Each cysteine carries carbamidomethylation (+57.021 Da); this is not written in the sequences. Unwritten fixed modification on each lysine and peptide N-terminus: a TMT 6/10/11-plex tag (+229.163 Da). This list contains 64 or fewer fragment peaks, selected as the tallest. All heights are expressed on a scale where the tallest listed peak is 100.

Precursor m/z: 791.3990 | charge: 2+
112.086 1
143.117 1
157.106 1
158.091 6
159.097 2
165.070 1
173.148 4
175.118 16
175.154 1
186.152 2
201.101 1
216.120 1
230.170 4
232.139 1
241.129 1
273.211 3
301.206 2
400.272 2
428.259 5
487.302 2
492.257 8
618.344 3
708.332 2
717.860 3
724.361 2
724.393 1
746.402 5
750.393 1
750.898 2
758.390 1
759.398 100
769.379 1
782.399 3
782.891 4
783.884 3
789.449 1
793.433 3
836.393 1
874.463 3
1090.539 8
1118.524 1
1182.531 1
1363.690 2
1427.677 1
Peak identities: 175.118 y1, 492.257 y4, 708.332 y6, 836.393 y7, 1182.531 y10, 301.206 b1, 400.272 b2, 487.302 b3, 618.344 b4, 746.402 b5, 874.463 b6, 1090.539 b8, 157.106 y1-H2O, 158.091 y1-NH3, 428.259 y4-CH4SO, 1118.524 y10-CH4SO, 273.211 a1, 759.398 prec-CH4SO++, 782.399 prec-H2O++, 782.891 prec-NH3++, 112.086 imm(R-NH3), 230.170 intact tag
Proposed sequence: AVSMQQTDGLM(ox)R (99%)
Elemental formula: C61[13C]4H113N18[15N]O22S2
Theoretical neutral mass: 1580.7854 Da
Error: -1.2 ppm
Matched intensity: 82%
Bonds covered: 8 of 11
From protein: ATP synthase subunit beta, chloroplastic (atpB, A0A0S2IDH6)
Protein positions: 66-77
Stretches of unproven order: T7-D8, G9-M11

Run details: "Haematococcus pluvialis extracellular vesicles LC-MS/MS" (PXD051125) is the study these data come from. Sample conditions: organism: Haematococcus pluvialis; material: extracellular vesicles from culture medium; treatment: high light (350 µmol/m2/s) and sodium acetate (45 mM) stress; extract: exosome protein extraction kit, tryptic peptides; method: TMT labelling, HPLC fractionation, LC-MS/MS. Protease for the digest: trypsin.